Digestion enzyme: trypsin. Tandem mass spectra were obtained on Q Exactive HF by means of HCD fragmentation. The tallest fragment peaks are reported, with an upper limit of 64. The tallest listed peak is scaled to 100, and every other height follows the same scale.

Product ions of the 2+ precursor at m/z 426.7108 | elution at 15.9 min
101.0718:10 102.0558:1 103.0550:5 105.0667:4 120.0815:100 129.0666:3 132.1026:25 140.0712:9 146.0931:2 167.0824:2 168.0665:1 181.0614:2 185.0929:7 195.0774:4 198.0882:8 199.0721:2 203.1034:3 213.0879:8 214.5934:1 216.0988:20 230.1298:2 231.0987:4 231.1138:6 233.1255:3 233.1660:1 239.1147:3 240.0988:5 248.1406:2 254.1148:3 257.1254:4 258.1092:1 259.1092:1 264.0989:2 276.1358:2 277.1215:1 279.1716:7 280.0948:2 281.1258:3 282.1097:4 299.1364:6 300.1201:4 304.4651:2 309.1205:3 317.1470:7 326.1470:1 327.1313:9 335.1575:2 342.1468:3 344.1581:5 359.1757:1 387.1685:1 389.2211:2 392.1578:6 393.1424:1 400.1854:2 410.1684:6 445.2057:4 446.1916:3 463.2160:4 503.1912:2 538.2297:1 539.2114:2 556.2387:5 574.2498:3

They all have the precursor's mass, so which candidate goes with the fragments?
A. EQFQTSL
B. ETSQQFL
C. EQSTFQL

B, sequence ETSQQFL.

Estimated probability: 90%
Fragment ions:
132.10 → y1
279.17 → y2
231.10 → b2
446.19 → b4
574.25 → b5
389.22 → y3-H2O
213.09 → b2-H2O
300.12 → b3-H2O
556.24 → b5-H2O
102.06 → a1
203.10 → a2
198.09 → internal-SQ-H2O
216.10 → internal-SQ
248.14 → internal-QF-CO
257.13 → internal-QQ
276.14 → internal-QF
299.14 → internal-TSQ-H2O
317.15 → internal-TSQ
326.15 → internal-SQQ-H2O
344.16 → internal-SQQ
445.21 → internal-TSQQ
101.07 → imm(Q)
120.08 → imm(F)